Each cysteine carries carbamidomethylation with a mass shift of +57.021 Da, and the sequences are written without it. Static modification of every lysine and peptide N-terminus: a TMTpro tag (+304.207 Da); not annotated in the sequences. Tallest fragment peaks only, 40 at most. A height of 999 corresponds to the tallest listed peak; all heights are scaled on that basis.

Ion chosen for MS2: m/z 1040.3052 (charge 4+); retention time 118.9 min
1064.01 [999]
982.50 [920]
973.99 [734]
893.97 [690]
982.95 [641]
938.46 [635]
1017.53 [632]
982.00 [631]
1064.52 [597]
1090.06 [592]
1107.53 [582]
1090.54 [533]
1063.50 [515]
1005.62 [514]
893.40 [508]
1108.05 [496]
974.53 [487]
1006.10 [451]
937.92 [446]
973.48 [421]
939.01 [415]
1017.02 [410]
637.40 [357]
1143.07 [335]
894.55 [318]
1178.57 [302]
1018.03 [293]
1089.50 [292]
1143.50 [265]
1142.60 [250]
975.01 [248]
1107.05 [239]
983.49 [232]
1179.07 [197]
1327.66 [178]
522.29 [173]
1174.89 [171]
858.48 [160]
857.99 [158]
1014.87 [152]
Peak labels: 522.29 is y2 +AK, 637.40 is y3 +D, 1064.01 is y17^2, 1107.53 is y18^2 +S, 1143.07 is y19^2 +A, 1178.57 is y20^2 +A, 973.99 is b17^2, 1017.02 is b18^2 +S, 1089.50 is b19-H2O^2
Matches:
* VVDITGQVVTEDATAAASYPAPVITDIYGEAVDAK (possible)
Observed mass: 4157.192 Da

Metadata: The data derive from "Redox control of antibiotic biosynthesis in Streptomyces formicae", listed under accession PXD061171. Biological source: Streptomyces formicae. Digest: trypsin. For these measurements the instrument was Orbitrap Eclipse and fragmentation was done by CID. Fragment masses are of low resolution, good to about 0.5 m/z.